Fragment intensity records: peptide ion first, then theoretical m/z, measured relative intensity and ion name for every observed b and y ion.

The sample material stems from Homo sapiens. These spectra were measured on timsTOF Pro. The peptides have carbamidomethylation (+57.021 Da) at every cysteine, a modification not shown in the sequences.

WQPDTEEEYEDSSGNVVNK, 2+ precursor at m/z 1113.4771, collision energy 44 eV
315.145	92	b2
360.224	49	y3
459.293	34	y4
527.225	32	b4
573.336	38	y5
628.273	32	b5
630.357	27	y6
717.389	17	y7
757.315	37	b6
804.421	100	y8
886.358	32	b7
919.448	35	y9
1015.400	14	b8
1048.491	29	y10
1211.554	10	y11
1307.506	15	b10
1340.596	7	y12
1422.533	15	b11
1699.729	32	y15

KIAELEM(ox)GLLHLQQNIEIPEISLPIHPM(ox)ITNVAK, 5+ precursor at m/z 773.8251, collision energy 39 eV
313.223	58	b3
317.218	11	y3
442.266	57	b4
501.270	68	b9++
513.774	88	y9++
532.309	65	y5
555.350	100	b5
618.842	78	y11++
626.342	83	b11++
645.393	41	y6
675.384	39	y12++
682.884	47	b12++
684.393	76	b6
718.900	100	y13++
746.913	94	b13++
775.442	80	y14++
792.428	30	y7
810.943	92	b14++
831.428	19	b7
839.963	75	y15++
867.964	84	b15++
888.450	35	b8
888.490	63	y16++
889.481	67	y8
924.506	50	b16++
945.032	26	y17++
989.027	85	b17++
1001.534	26	b9
1009.553	34	y18++
1026.540	41	y9
1045.569	31	b18++
1114.618	27	b10
1158.617	18	b20++
1236.677	9	y11
1307.717	35	y23++

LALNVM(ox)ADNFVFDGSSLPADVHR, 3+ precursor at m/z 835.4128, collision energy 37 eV
298.213	18	b3
312.178	21	y2
347.685	35	y6++
404.227	17	y7++
411.246	18	y3
412.255	41	b4
447.743	23	y8++
491.259	27	y9++
511.324	29	b5
519.770	32	y10++
526.273	21	y4
577.283	22	y11++
597.310	13	y5
650.818	19	y12++
658.359	3	b6
694.363	100	y6
700.352	8	y13++
729.396	14	b7
807.447	29	y7
830.908	14	y15++
844.423	14	b8
894.479	21	y8
958.466	6	b9
981.511	4	y9
997.457	28	y18++
1038.533	14	y10
1046.991	8	y19++
1104.013	14	y20++
1105.535	31	b10
1153.560	21	y11
1160.555	19	y21++
1196.073	19	y22++
1204.603	12	b11
1300.628	18	y12
1351.672	11	b12
1399.696	13	y13
1610.752	3	b15

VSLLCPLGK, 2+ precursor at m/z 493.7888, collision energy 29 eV
300.192	68	b3
414.271	49	y4
573.307	64	b5
574.302	100	y5
687.386	74	y6
800.470	19	y7
887.502	98	y8

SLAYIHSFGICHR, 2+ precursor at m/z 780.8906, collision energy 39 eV
272.160	100	b3
435.224	72	b4
548.308	21	b5
585.293	49	y4
642.314	45	y5
685.367	49	b6
772.399	24	b7
876.414	50	y7

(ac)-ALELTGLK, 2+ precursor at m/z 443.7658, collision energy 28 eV
260.197	53	y2
317.218	45	y3
356.182	42	b3
418.266	61	y4
469.266	18	b4
531.350	72	y5
660.393	100	y6
773.477	17	y7

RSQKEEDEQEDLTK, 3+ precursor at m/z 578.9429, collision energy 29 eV
244.140	43	b2
315.172	38	b5++
361.245	23	y3
372.199	44	b3
379.693	13	b6++
437.207	100	b7++
476.271	31	y4
500.294	38	b4
501.728	39	b8++
565.757	62	b9++
605.314	74	y5
629.337	35	b5
687.792	52	b11++
733.373	42	y6
744.334	13	b12++
758.379	6	b6
862.415	27	y7
873.406	24	b7
977.442	22	y8
1002.449	24	b8
1106.485	6	y9

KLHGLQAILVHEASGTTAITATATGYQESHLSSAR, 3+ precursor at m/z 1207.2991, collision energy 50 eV
379.245	79	b3
420.220	64	y4
436.267	67	b4
549.351	66	b5
670.363	70	y6
670.396	100	b12++
677.409	26	b6
703.837	75	y13++
705.914	66	b13++
754.360	11	y14++
777.941	70	b15++
840.403	66	y16++
861.531	38	b8
878.989	79	b17++
914.507	72	b18++
971.049	66	b19++
974.615	40	b9
982.987	56	y19++
1021.573	87	b20++
1057.092	13	b21++
1107.616	68	b22++
1143.134	77	b23++
1193.658	62	b24++
1205.578	28	y24++
1210.742	41	b11
1222.169	47	b25++
1234.581	11	y11
1274.107	56	y25++
1303.700	14	b26++
1335.629	51	y12
1432.251	60	b28++
1507.714	31	y14